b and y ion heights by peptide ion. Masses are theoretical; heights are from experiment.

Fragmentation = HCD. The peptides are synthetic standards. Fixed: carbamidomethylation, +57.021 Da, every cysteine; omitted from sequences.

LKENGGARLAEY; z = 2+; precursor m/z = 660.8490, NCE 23
182.081 33 y1
242.186 36 b2
371.229 12 b3
505.791 13 b10++
570.312 62 b11++
604.307 51 y11++
779.405 16 y7
826.453 5 b8
836.426 17 y8
950.469 29 y9
1010.574 8 b10
1079.512 100 y10

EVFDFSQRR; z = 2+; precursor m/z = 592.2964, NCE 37
175.119 35 y1
229.118 19 b2
273.659 3 y4++
331.220 1 y2
347.193 100 y5++
376.187 1 b3
404.707 7 y6++
459.279 2 y3
478.241 17 y7++
491.214 3 b4
527.775 18 y8++
546.311 5 y4
638.282 1 b5
693.379 7 y5
808.406 6 y6
955.474 7 y7
1009.474 5 b8

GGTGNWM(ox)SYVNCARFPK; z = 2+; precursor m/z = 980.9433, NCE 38
147.113 24 y1
216.098 7 b3
244.166 65 y2
273.119 22 b4
391.234 26 y3
547.335 28 y4
618.372 32 y5
778.403 30 y6
892.446 80 y7
991.514 67 y8
1154.578 44 y9
1241.609 100 y10

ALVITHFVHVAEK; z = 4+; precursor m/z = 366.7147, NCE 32
147.113 80 y1
185.128 47 b2
276.155 39 y2
277.157 5 y7+++
284.197 2 b3
292.164 10 y5++
322.843 8 y8+++
341.698 3 y6++
347.193 88 y3
356.526 9 y9+++
394.221 3 y10+++
415.232 9 y7++
446.261 58 y4
483.761 96 y8++
534.285 50 y9++
583.320 62 y5
590.827 11 y10++
682.388 52 y6
829.457 100 y7
966.516 14 y8
1067.563 4 y9

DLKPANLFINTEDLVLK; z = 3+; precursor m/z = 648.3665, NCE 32
147.113 18 y1
229.118 11 b2
260.197 27 y2
320.177 8 b6++
357.213 5 b3
359.265 17 y3
376.719 15 b7++
409.237 2 y7++
450.253 4 b8++
466.258 2 y8++
472.349 17 y4
506.795 1 b9++
522.800 1 y9++
587.376 18 y5
596.335 1 y10++
614.340 1 b11++
639.346 75 b6
716.419 24 y6
752.430 100 b7
792.917 1 b14++
817.467 32 y7
857.991 2 y15++
899.499 43 b8
931.509 76 y8
1012.583 5 b9
1044.594 33 y9
1126.625 1 b10
1191.662 5 y10

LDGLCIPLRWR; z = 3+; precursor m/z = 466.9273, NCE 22
175.119 1 y1
229.118 3 b2
286.140 1 b3
364.222 1 y5++
420.764 2 y6++
500.779 12 y7++
557.321 4 y8++
585.832 16 y9++
643.345 100 y10++

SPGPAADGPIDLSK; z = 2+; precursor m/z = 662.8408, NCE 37
147.113 37 y1
185.092 54 b2
234.145 82 y2
242.114 33 b3
339.166 4 b4
347.229 52 y3
410.203 6 b5
462.256 56 y4
481.241 8 b6
542.288 30 y11++
570.798 4 y12++
575.340 3 y5
596.267 9 b7
619.325 14 y13++
653.289 16 b8
672.393 26 y6
729.414 100 y7
750.342 1 b9
844.441 47 y8
863.426 3 b10
915.478 52 y9
978.453 12 b11
986.515 37 y10
1083.568 16 y11
1091.537 1 b12
1140.589 31 y12